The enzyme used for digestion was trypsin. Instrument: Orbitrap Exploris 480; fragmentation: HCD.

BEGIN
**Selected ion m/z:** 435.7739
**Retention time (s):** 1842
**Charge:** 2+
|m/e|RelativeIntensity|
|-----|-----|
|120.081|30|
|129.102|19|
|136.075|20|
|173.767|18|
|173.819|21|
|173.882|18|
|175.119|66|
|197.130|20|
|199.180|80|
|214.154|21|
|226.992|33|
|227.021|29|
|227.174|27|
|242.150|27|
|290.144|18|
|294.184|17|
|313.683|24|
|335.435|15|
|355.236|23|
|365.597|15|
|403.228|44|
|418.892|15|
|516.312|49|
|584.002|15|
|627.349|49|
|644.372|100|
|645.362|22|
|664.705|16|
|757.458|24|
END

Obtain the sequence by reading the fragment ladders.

The precursor is at m/z 435.7739, its charge is 2+, and its neutral mass is 869.533 Da.

The y series goes from the C-terminus, and its starting value is water plus a proton (19.018):
y1 175.119: +156.101 = R
y2 290.144: +115.025 = D
y3 403.228: +113.084 = L/I
y4 516.312: +113.084 = L/I
y5 644.372: +128.060 = Q
y6 757.458: +113.086 = L/I
Going from the last y ion to the whole peptide (MH+): 113.08 = L/I

b series (read from the N-terminus; start 1.007, a proton):
b2 227.174: +226.167 = tentatively L/I + L/I
b3 355.236: +128.062 = Q

Assigned peptide LLQIIDR, theoretical mass 869.533 Da. Note that the steps do not separate L from I.

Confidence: 99%
Peaks accounted for: 175.119 (y1 +R), 290.144 (y2 +D), 403.228 (y3 +I), 516.312 (y4 +I), 644.372 (y5 +Q), 757.458 (y6 +L), 227.174 (b2 +LL), 355.236 (b3 +Q), 627.349 (y5-NH3), 313.683 (y5-H2O++), 199.180 (a2), 214.154 (internal-LQ-CO), 242.150 (internal-LQ)